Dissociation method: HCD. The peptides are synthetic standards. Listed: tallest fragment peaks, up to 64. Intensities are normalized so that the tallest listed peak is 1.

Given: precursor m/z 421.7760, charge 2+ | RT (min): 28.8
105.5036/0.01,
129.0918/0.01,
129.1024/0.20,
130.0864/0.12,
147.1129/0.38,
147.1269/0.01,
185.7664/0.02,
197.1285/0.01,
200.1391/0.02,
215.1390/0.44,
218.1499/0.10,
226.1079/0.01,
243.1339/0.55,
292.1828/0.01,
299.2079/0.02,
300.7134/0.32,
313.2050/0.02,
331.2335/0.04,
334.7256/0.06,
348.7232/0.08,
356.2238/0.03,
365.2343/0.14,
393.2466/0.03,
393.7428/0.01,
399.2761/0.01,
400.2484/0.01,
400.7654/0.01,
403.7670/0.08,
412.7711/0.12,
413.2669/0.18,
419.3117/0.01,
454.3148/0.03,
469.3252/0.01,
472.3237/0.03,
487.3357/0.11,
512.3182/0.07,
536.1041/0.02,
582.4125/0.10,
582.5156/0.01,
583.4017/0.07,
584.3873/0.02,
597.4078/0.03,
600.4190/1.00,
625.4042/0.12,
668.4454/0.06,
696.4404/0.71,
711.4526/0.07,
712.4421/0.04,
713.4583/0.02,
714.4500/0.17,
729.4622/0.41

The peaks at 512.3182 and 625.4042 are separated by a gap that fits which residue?
The gap amounts to 113.0860; the matching residue is leucine or isoleucine (L/I) at residue mass 113.0841.

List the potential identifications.
* LELRIAK 99%

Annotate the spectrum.
y1 +K = 147.1129, y2 +A = 218.1499, y3 +I = 331.2335, y4 +R = 487.3357, y5 +L = 600.4190, y5^2+ = 300.7134, y6 +E = 729.4622, y6^2+ = 365.2343, b2 +LE = 243.1339, b4 +LR = 512.3182, b5 +I = 625.4042, b5^2+ = 313.2050, b6 +A = 696.4404, b6^2+ = 348.7232, y1-18 = 129.1024, y1-17 = 130.0864, y2-18 = 200.1391, y4-18 = 469.3252, y6-18 = 711.4526, y6-17 = 712.4421, a2 = 215.1390, a5 = 597.4078, a6 = 668.4454, p-18^2+ = 412.7711, p-17^2+ = 413.2669, int LRIA = 454.3148

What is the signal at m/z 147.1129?
Assignment for m/z 147.1129: y1, i.e. the last residue (K), charge 1+.

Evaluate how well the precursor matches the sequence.
We calculate m/z 421.7765, so the error is -1.3 ppm.